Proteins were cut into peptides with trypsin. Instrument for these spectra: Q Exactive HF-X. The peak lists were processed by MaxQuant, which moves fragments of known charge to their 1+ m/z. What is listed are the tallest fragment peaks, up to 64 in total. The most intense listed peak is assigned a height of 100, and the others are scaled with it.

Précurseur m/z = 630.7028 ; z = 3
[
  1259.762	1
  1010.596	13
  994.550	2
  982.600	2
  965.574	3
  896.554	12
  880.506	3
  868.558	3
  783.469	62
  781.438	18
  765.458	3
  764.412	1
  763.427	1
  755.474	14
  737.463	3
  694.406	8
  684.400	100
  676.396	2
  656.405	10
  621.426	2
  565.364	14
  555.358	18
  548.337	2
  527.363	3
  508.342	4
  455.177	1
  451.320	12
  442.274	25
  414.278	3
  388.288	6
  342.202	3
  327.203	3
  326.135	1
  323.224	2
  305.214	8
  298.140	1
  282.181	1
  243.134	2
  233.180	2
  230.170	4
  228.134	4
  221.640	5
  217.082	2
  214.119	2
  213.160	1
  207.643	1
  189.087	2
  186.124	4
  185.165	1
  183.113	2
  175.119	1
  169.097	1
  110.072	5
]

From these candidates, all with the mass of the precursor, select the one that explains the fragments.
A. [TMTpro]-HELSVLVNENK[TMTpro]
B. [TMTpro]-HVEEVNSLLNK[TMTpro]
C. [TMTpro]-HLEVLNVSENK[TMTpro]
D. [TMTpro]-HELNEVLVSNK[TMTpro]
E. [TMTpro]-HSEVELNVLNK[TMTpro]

The answer is C. Matching the b and y ions to the spectrum gives 6 for A, 4 for B, 13 for C, 5 for D and 4 for E.

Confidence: 0.99
What each peak is:
110.072,imm(H)
185.165,int VL-CO
186.124,int NV-CO
189.087,int SE-CO
213.160,int VL
214.119,int NV
217.082,int SE
221.640,b1^2+
228.134,int LN
243.134,int LE
305.214,whole tag
327.203,int VLN
342.202,int LEV
414.278,a1
442.274,b1
451.320,y1
527.363,a2
548.337,y2-NH3
555.358,b2
565.364,y2
656.405,a3
676.396,y3-H2O
684.400,b3
694.406,y3
755.474,a4
763.427,y4-H2O
764.412,y4-NH3
765.458,b4-H2O
781.438,y4
783.469,b4
868.558,a5
880.506,y5
896.554,b5
982.600,a6
994.550,y6
1010.596,b6